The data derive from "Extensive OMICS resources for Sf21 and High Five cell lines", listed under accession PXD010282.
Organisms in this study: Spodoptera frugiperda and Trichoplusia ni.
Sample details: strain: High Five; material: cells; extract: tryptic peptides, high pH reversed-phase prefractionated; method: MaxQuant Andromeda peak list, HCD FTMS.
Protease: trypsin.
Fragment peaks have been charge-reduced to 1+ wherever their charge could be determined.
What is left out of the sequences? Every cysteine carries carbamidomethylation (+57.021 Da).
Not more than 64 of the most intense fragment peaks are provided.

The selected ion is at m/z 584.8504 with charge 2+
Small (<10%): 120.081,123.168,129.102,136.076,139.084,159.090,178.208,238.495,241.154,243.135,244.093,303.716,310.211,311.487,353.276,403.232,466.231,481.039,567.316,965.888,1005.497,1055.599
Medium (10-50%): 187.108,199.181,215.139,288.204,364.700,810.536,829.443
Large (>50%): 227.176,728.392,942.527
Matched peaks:
- y2, 288.204
- y3, 403.232
- y6, 728.392
- y6²⁺, 364.700
- y7, 829.443
- y8, 942.527
- y9, 1055.599
- b2, 227.176
- a2, 199.181
- int(LT), 215.139
Putative peptide: ILLTPIDDLR
Confidence: confident, 99%
Modifications: none | Formula: C53H93N13O16 | Monoisotopic mass: 1167.6863 Da | Share of listed intensity explained: 77% | Backbone bonds with an ion: 6 of 9 | Organism: Trichoplusia ni | Measured neutral mass: 1167.686 Da